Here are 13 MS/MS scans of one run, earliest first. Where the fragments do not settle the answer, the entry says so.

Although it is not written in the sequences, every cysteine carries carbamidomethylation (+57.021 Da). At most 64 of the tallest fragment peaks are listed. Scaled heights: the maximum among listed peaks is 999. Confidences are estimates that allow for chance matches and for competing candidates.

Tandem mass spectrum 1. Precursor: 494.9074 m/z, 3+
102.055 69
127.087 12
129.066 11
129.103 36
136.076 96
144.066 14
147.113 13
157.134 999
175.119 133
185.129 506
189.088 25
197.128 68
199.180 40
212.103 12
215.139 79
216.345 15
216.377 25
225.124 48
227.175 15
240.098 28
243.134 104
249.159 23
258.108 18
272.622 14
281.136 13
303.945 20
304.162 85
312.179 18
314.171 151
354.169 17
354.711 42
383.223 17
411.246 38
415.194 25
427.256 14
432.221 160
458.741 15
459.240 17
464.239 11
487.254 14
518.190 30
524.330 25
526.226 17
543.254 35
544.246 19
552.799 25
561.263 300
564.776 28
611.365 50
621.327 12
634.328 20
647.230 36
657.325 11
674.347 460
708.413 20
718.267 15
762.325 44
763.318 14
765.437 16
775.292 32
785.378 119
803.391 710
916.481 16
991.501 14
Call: QEYD(-h2o)EAGPSIVHR (prob. 0.20); alternatively QEYDE(-h2o)AGPSIVHR (prob. 0.15)
Measured neutral mass: 1481.700 Da
Ions assigned, assuming the first: 102.055 (Imm-E), 136.076 (Imm-Y), 175.119 (y1), 240.098 (b2-H2O), 258.108 (b2), 312.179 (y2), 354.711 (y6^2), 383.223 (y7^2), 411.246 (y3), 518.190 (b4), 524.330 (y4), 611.365 (y5), 647.230 (b5), 708.413 (y6), 718.267 (b6), 765.437 (y7), 775.292 (b7)

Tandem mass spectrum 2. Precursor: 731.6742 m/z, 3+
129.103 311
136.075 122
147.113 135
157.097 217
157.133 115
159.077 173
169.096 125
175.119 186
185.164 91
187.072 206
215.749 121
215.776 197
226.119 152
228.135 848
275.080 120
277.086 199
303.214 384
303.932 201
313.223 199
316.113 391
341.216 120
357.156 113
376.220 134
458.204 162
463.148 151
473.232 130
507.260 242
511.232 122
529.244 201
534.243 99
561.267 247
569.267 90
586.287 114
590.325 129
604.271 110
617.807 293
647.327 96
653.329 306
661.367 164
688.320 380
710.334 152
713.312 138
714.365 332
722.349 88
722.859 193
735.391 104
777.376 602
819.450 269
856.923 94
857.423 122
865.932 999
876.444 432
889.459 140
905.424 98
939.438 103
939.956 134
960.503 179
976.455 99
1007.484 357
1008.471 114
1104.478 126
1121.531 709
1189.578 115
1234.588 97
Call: DAEM(ox)PATEKDLAEDAPW(diox)KK (prob. 0.40)
Measured neutral mass: 2192.001 Da
Ions assigned: 129.103 (y1-H2O), 147.113 (y1), 159.077 (a2), 187.072 (b2), 316.113 (b3), 463.148 (b4), 590.325 (y4), 661.367 (y5), 710.334 (precursor-CH4SO^3), 722.349 (y12-H2O^2), 722.859 (y12-NH3^2), 856.923 (y15-H2O^2), 857.423 (y15-NH3^2), 865.932 (y15^2), 905.424 (y7), 939.438 (y16^2), 976.455 (y8)

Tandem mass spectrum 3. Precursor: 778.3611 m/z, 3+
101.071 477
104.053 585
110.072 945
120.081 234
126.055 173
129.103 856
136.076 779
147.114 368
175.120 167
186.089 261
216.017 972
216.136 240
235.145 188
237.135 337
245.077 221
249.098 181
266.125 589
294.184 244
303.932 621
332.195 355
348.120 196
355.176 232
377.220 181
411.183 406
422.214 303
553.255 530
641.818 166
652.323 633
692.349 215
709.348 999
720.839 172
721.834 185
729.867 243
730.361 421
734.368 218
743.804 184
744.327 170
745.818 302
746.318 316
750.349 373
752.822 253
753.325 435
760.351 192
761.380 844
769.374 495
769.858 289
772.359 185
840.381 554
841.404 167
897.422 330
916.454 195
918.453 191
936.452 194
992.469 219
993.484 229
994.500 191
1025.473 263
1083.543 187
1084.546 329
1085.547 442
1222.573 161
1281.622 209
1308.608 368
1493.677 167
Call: HQGVMVGMGQKDSYVGDEAQS(-h2o)K (prob. 0.20); alternatively HQGVMVGMGQKD(-h2o)SYVGDEAQSK (prob. 0.05); alternatively HQGVMVGMGQKDSYVGD(-h2o)EAQSK (prob. 0.05)
Measured neutral mass: 2332.061 Da
Ions assigned, assuming the first: 101.071 (Imm-Q), 104.053 (Imm-M), 110.072 (Imm-H), 129.103 (y1-H2O), 136.076 (Imm-Y), 147.114 (y1), 216.136 (y2), 249.098 (b2-NH3), 266.125 (b2), 355.176 (b7^2), 422.214 (b4), 553.255 (b5), 652.323 (b6), 709.348 (b7), 772.359 (precursor-H2O^3), 840.381 (b8), 897.422 (b9), 1025.473 (b10), 1308.608 (y12), 1493.677 (y14)

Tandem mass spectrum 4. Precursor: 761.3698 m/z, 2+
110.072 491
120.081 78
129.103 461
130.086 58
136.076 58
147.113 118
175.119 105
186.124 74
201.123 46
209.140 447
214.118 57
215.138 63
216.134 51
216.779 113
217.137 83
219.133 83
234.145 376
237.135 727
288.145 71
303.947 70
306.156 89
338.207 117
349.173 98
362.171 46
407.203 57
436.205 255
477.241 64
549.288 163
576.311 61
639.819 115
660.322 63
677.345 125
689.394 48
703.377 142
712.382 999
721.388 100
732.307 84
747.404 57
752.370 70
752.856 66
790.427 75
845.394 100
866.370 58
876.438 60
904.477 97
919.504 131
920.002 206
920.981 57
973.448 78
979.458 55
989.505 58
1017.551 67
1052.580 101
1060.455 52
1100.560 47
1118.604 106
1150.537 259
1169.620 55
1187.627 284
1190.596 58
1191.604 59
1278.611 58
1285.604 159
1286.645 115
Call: HVS(ph)TLNIQLSDSK (prob. 0.98)
Modifications: phosphorylation on S3
Error: +1.0 ppm
Protein's organism: Mus musculus
Measured neutral mass: 1520.725 Da
Order taken from the database: H1-V2
Ions assigned: 110.072 (Imm-H), 129.103 (y1-H2O), 130.086 (y1-NH3), 147.113 (y1), 201.123 (int(LS)), 209.140 (a2), 215.138 (int(TL)), 216.134 (y2-H2O), 234.145 (y2), 237.135 (b2), 306.156 (b3-H3PO4), 349.173 (y3), 407.203 (b4-H3PO4), 436.205 (y4), 549.288 (y5), 660.322 (y6-NH3), 677.345 (y6), 712.382 (precursor-H3PO4^2), 732.307 (b6), 747.404 (b7-H3PO4), 752.370 (precursor-H2O^2), 752.856 (precursor-NH3^2), 790.427 (y7), 845.394 (b7), 904.477 (y8), 973.448 (b8), 1017.551 (y9), 1118.604 (y10), 1187.627 (y11-H3PO4), 1285.604 (y11)

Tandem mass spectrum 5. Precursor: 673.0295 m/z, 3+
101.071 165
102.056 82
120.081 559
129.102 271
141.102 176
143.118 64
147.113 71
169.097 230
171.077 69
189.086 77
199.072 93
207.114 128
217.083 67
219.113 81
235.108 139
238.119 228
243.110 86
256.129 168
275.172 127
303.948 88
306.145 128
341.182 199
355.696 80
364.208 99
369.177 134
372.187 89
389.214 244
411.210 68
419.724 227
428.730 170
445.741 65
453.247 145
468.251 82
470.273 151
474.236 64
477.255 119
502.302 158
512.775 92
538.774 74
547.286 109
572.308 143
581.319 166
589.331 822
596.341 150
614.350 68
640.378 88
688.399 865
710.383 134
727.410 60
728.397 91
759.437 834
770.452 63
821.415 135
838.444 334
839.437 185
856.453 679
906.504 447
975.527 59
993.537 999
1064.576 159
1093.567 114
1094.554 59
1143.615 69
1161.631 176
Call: ESGLKVNQPASFAVSLNGAK (prob. 0.99)
Modifications: none
Error: +1.3 ppm
Protein's organism: Mus musculus
Measured neutral mass: 2016.067 Da
Peptide ends: one end was not made by the enzyme
Order taken from the database: E1-S2, G3-V6, G18-A19
Ions assigned: 101.071 (Imm-Q), 102.056 (a1), 120.081 (Imm-F), 129.102 (y1-H2O), 141.102 (int(PA-CO)), 147.113 (y1), 169.097 (int(PA)), 189.086 (a2), 199.072 (b2-H2O), 207.114 (int(SF-CO)), 217.083 (b2), 219.113 (int(FA)), 235.108 (int(SF)), 238.119 (int(PAS-H2O)), 243.110 (int(NQ)), 256.129 (int(PAS)), 275.172 (y3), 306.145 (int(ASF)), 355.696 (b7-H2O^2), 369.177 (b4-H2O), 372.187 (y4-NH3), 389.214 (y4), 419.724 (b8-H2O^2), 428.730 (b8^2), 468.251 (b9-H2O^2), 470.273 (int(KVNQ)), 474.236 (int(PASFA)), 477.255 (b9^2), 502.302 (y5), 512.775 (b10^2), 547.286 (b11-H2O^2), 572.308 (y6-NH3), 581.319 (y12^2), 589.331 (y6), 596.341 (b6-H2O), 614.350 (b6), 688.399 (y7), 710.383 (b7-H2O), 728.397 (b7), 759.437 (y8), 838.444 (b8-H2O), 856.453 (b8), 906.504 (y9), 975.527 (y10-H2O), 993.537 (y10), 1064.576 (y11), 1093.567 (b11-H2O), 1094.554 (b11-NH3), 1143.615 (y12-H2O), 1161.631 (y12)

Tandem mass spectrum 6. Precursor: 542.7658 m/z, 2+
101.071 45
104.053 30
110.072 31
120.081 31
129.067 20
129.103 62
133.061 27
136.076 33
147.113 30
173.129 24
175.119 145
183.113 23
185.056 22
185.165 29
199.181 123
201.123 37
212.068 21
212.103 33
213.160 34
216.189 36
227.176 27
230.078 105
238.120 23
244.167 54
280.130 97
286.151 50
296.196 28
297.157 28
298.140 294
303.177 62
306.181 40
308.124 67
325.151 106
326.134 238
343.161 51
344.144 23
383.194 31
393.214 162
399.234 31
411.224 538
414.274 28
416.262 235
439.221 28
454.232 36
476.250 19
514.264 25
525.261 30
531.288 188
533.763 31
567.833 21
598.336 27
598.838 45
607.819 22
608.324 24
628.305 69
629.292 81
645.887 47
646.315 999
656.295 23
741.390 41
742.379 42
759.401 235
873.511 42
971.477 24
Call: unknown
Measured neutral mass: 1083.517 Da

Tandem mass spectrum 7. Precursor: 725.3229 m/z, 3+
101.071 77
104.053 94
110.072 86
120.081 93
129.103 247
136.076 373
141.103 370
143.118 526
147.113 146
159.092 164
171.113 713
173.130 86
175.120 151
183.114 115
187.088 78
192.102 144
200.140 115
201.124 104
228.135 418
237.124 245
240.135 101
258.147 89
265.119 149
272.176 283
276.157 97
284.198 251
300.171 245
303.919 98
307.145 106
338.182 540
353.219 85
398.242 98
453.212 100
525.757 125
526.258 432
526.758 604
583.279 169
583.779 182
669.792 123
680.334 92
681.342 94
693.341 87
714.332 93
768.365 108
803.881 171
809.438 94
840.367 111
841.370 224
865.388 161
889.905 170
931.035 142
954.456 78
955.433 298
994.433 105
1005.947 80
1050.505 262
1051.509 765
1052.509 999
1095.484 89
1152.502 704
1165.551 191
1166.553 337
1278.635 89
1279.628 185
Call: YTMGDAPDFDRSQWLN(deam)EK (prob. 0.70); alternatively YTMGDAPDFDRSQ(deam)WLNEK (prob. 0.10)
Measured neutral mass: 2172.947 Da
Ions assigned, assuming the first: 101.071 (Imm-Q), 104.053 (Imm-M), 120.081 (Imm-F), 129.103 (y1-H2O), 136.076 (Imm-Y), 147.113 (y1), 159.092 (Imm-W), 187.088 (y3-H2O^2), 237.124 (a2), 258.147 (y2-H2O), 265.119 (b2), 276.157 (y2), 768.365 (y12^2), 803.881 (y13^2), 889.905 (y15^2), 955.433 (y16^2), 1005.947 (y17^2)

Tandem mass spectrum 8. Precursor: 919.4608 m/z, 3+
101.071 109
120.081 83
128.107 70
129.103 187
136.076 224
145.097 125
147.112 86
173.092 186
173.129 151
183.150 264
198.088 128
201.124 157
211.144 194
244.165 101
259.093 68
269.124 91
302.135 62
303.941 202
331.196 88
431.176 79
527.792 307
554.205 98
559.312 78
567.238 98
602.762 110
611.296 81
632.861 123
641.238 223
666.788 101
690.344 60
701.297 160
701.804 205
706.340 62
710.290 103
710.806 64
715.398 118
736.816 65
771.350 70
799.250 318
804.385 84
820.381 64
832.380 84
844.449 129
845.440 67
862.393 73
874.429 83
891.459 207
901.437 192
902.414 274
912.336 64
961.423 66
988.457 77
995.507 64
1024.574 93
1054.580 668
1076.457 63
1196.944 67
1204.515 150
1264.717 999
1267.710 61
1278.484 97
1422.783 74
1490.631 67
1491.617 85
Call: TAEEMKAAEN(deam)GAQSAPLPLEGVDISPK via the M+2 peak (prob. 0.90)
Modifications: deamidation on N10
Protein's organism: Mus musculus
Measured neutral mass: 2755.361 Da (M+2 peak)
Order taken from the database: T1-A2, M5-A8, S14-A15, P16-L17, P18-L19, G21-V22, D23-I24
Ions assigned: 101.071 (Imm-Q), 129.103 (y1-H2O), 145.097 (a2), 147.112 (y1), 173.092 (b2), 173.129 (int(IS-CO)), 183.150 (int(PL-CO)), 201.124 (int(IS)), 211.144 (int(PL)), 244.165 (y2), 259.093 (int(EE)), 302.135 (b3), 331.196 (y3), 431.176 (b4), 527.792 (y10^2), 559.312 (y5), 567.238 (b11^2), 602.762 (b12^2), 632.861 (y12^2), 666.788 (b13^2), 701.297 (b14-H2O^2), 701.804 (b14-NH3^2), 715.398 (y7), 736.816 (b15-H2O^2), 832.380 (b8), 844.449 (y8), 961.423 (b9), 1054.580 (y10), 1076.457 (b10), 1204.515 (b12), 1264.717 (y12), 1422.783 (y14), 1490.631 (b15)

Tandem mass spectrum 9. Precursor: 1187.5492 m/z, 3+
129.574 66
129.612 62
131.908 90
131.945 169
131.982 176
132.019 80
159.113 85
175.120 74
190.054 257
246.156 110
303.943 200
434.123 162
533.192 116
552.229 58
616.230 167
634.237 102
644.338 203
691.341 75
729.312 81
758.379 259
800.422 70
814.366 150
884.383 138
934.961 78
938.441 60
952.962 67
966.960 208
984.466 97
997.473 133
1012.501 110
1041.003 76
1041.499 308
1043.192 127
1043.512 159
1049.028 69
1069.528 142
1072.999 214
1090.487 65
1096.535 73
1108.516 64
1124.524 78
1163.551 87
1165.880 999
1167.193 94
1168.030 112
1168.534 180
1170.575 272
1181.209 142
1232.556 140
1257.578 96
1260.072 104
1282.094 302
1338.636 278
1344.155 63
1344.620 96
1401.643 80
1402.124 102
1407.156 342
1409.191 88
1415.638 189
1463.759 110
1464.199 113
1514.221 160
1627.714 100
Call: SVGDGETVEFDVVEGEKGAEAAN(deam)VTGPDGVPVEGSR (prob. 0.40)
Measured neutral mass: 3559.626 Da
Ions assigned: 159.113 (a2), 175.120 (y1), 644.338 (y6), 800.422 (y8), 1012.501 (y10), 1041.003 (y22-NH3^2), 1069.528 (y11), 1163.551 (y24^2), 1170.575 (y12), 1344.155 (y27^2)

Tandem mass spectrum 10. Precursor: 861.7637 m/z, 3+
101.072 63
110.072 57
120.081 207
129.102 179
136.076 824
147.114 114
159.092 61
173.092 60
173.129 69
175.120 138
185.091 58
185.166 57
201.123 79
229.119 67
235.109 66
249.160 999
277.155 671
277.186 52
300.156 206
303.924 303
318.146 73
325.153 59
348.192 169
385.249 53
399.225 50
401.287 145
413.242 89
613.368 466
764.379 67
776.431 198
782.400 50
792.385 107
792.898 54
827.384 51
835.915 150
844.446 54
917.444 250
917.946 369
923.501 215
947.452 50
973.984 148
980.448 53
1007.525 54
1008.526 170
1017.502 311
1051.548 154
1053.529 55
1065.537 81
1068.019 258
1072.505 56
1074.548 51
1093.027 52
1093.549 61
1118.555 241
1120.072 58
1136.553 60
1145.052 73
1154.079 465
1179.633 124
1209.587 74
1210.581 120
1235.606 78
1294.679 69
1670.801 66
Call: LYATTSLYSAW(diox)DKQFYPDLIR (prob. 0.90)
Modifications: dioxidation on W11
Error: -0.0 ppm
Protein's organism: Mus musculus
Measured neutral mass: 2582.269 Da
Order taken from the database: A10-W11, P17-D18
Ions assigned: 101.072 (Imm-Q), 120.081 (Imm-F), 136.076 (Imm-Y), 159.092 (Imm-W), 173.092 (int(AT)), 173.129 (int(SL-CO)), 175.120 (y1), 201.123 (int(SL)), 229.119 (int(DL)), 235.109 (int(YA)), 249.160 (a2), 277.155 (b2), 348.192 (b3), 401.287 (y3), 613.368 (y5), 776.431 (y6), 792.385 (y12^2), 835.915 (y13^2), 917.444 (y14^2), 917.946 (y14^2 13C), 923.501 (y7), 973.984 (y15^2), 1017.502 (y16^2), 1051.548 (y8), 1053.529 (b10-H2O), 1068.019 (y17^2), 1118.555 (y18^2), 1145.052 (y19-H2O^2), 1154.079 (y19^2), 1179.633 (y9), 1235.606 (y20^2), 1294.679 (y10), 1670.801 (y13)

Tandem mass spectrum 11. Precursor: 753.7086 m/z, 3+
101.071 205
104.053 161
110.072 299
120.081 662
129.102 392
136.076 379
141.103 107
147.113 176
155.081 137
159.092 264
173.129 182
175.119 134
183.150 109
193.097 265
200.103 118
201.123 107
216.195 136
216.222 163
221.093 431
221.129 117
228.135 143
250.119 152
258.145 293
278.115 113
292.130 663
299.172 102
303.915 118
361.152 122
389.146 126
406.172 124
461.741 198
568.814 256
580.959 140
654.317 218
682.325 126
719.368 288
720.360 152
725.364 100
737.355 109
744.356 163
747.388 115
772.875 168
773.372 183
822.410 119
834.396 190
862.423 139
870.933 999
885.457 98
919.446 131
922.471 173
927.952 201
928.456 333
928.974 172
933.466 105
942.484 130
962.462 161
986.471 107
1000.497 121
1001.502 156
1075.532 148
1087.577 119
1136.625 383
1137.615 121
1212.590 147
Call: GYALNPVANFHLQN(deam)GAVMWR (prob. 0.95)
Modifications: deamidation on N14
Error: -0.7 ppm
Protein's organism: Mus musculus
Measured neutral mass: 2258.104 Da
Order taken from the database: G1-Y2, N9-F10, G15-W19
Ions assigned: 101.071 (Imm-Q), 104.053 (Imm-M), 110.072 (Imm-H), 120.081 (Imm-F), 136.076 (Imm-Y), 159.092 (Imm-W), 175.119 (y1), 193.097 (a2), 221.093 (b2), 228.135 (int(LN)), 292.130 (b3), 299.172 (int(ALN)), 719.368 (y6), 737.355 (y12^2), 772.875 (y13^2), 773.372 (y13^2 13C), 822.410 (y14^2), 834.396 (y7), 862.423 (y15-NH3^2), 870.933 (y15^2), 919.446 (y16-NH3^2), 927.952 (y16^2), 928.456 (y16^2 13C), 962.462 (y8), 1075.532 (y9), 1212.590 (y10)

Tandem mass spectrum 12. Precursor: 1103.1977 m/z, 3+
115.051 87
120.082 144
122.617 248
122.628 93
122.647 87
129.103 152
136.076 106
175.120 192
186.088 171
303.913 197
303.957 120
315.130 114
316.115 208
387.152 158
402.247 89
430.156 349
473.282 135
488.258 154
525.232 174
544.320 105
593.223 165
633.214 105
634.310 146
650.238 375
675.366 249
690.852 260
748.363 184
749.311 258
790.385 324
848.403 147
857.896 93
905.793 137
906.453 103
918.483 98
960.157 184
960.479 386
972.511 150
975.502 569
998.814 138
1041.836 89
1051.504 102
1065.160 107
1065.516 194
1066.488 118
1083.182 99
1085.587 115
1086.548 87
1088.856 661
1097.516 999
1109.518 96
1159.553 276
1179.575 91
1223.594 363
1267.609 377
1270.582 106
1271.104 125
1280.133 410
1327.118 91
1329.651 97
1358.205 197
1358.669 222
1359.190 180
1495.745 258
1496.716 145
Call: (carb)-AAEDYGVIKTDMFQTVDLYEGKDMAAVQR (prob. 0.90)
Modifications: carbamylation on the N-terminus
Error: +5.3 ppm
Protein's organism: Mus musculus
Measured neutral mass: 3306.571 Da
Order taken from the database: T10-D11, M12-V16, Y19-E20, V27-Q28
Ions assigned: 115.051 (b1), 120.082 (Imm-F), 136.076 (Imm-Y), 175.120 (y1), 186.088 (b2), 315.130 (b3), 316.115 (int(AED)), 402.247 (y3), 430.156 (b4), 473.282 (y4), 488.258 (y9^2), 544.320 (y5), 593.223 (b5), 634.310 (y11^2), 650.238 (b6), 675.366 (y6), 690.852 (y12^2), 748.363 (y13^2), 749.311 (b7), 790.385 (y7), 848.403 (b15-H2O^2), 918.483 (y8), 975.502 (y9), 1051.504 (y18^2), 1086.548 (y10-H2O), 1097.516 (precursor-NH3^3), 1159.553 (y20^2), 1223.594 (y21^2), 1267.609 (y11), 1271.104 (y22-H2O^2), 1280.133 (y22^2), 1329.651 (y23^2), 1358.205 (y24^2), 1495.745 (y13)

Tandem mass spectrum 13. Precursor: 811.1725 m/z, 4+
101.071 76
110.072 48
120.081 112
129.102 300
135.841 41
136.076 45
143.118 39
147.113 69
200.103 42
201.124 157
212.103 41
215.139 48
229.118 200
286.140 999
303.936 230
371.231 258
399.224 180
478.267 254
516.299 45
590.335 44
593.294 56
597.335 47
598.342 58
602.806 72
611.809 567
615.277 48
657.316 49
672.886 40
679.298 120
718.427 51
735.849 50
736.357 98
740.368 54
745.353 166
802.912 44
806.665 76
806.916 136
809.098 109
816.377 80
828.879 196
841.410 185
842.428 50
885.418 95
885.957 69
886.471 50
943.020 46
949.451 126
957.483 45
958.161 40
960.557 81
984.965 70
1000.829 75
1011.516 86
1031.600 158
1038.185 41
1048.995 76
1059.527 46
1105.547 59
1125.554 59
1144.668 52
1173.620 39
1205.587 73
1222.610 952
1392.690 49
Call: KLEGDASDFHEQIADLQAQIAELKMQLAK via the M+1 peak (prob. 0.98)
Modifications: none
Protein's organism: Mus musculus
Measured neutral mass: 3240.661 Da (M+1 peak)
Order taken from the database: L2-E3, G4-D8, F9-E11, A14-D15, M25-A28
Ions assigned: 101.071 (Imm-Q), 110.072 (Imm-H), 120.081 (Imm-F), 129.102 (y1-H2O), 147.113 (y1), 201.124 (y2-NH3), 371.231 (b3), 516.299 (y9^2), 590.335 (y5), 615.277 (b11^2), 679.298 (b12^2), 718.427 (y6), 735.849 (b13^2), 736.357 (b13^2 13C), 806.665 (precursor-NH3^4), 806.916 (precursor-NH3^4 13C), 809.098 (y21^3), 816.377 (b8), 828.879 (b15^2), 885.418 (b16^2), 949.451 (b17^2), 957.483 (y26^3), 960.557 (y8), 984.965 (b18^2), 1031.600 (y9), 1038.185 (y28^3), 1048.995 (b19^2), 1105.547 (b20^2), 1144.668 (y10), 1205.587 (b22^2)

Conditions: The sample was sourced from Mus musculus. Sample details: genotype: wild type; health: healthy. Cleavage enzyme: trypsin. Mass spectrometer Q Exactive HF-X, fragmentation HCD.